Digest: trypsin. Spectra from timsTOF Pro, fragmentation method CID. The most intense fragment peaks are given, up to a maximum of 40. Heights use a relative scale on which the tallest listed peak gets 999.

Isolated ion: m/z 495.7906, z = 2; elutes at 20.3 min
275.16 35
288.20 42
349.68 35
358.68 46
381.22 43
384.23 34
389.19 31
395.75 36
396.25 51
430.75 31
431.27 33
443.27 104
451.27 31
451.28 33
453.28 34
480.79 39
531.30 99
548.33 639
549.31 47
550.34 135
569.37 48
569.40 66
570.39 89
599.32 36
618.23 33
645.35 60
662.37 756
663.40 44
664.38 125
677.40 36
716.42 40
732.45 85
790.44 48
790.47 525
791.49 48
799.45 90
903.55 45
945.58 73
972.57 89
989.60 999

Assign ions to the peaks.
mz,ion
288.20,y2+
451.27,y3+
548.33,y4+
662.37,y5+
790.47,y6+
903.55,y7+
443.27,b4+
531.30,y4-NH3+
645.35,y5-NH3+
799.45,b7-NH3+

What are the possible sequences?
- SLKNPYLR [firm]

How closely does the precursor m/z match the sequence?
Using the theoretical m/z of 495.7902, one obtains an error of +0.8 ppm.

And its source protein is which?
Protein EXORDIUM-like 2 (EXL2, Q9FE06), residues 117 to 124.

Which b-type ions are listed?
b4.